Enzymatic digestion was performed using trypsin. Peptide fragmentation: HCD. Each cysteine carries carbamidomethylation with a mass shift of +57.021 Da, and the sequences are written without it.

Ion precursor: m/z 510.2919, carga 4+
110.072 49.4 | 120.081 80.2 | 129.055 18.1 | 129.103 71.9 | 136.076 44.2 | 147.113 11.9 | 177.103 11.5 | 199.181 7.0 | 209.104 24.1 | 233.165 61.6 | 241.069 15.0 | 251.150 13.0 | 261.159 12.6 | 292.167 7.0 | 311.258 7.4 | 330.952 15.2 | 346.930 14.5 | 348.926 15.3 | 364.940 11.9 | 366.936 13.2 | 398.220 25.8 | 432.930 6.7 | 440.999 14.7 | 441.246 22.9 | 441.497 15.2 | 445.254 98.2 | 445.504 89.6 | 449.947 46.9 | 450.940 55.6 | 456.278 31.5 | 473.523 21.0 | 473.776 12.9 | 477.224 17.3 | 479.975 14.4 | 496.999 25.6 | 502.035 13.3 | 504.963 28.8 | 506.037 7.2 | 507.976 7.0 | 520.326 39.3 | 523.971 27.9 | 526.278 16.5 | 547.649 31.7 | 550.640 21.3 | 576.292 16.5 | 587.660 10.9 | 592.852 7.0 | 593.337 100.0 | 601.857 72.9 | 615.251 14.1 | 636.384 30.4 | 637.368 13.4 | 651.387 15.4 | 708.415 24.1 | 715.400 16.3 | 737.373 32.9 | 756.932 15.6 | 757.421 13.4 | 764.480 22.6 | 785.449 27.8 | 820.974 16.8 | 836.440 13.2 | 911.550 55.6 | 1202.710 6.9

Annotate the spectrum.
147.11 = y1 +K, 636.38 = y5, 764.48 = y6 +K, 911.55 = y7 +F, 456.28 = y7²⁺, 520.33 = y8²⁺ +K, 1202.71 = y9 +Y, 601.86 = y9²⁺, 651.39 = y10²⁺ +V, 708.42 = y11²⁺ +N, 756.93 = y12²⁺ +P, 504.96 = y12³⁺, 785.45 = y13²⁺ +G, 523.97 = y13³⁺, 820.97 = y14²⁺ +A, 547.65 = y14³⁺, 593.34 = y15³⁺ +H, 445.25 = y15⁴⁺, 473.52 = y16⁴⁺ +L, 261.16 = b2 +FL, 398.22 = b3 +H, 526.28 = b5 +AG, 737.37 = b7 +PN, 836.44 = b8 +V, 129.10 = y1-H2O, 233.17 = a2, 506.04 = prec-NH3⁴⁺, 209.10 = int(HA), 251.15 = int(LH), 292.17 = int(YK), 110.07 = imm. H, 120.08 = imm. F, 136.08 = imm. Y, 445.50 = y15⁴⁺ iso1, 473.78 = y16⁴⁺ iso1

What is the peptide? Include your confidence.
FLHAGPNVYKFKIRYGK
ID confidence: 99%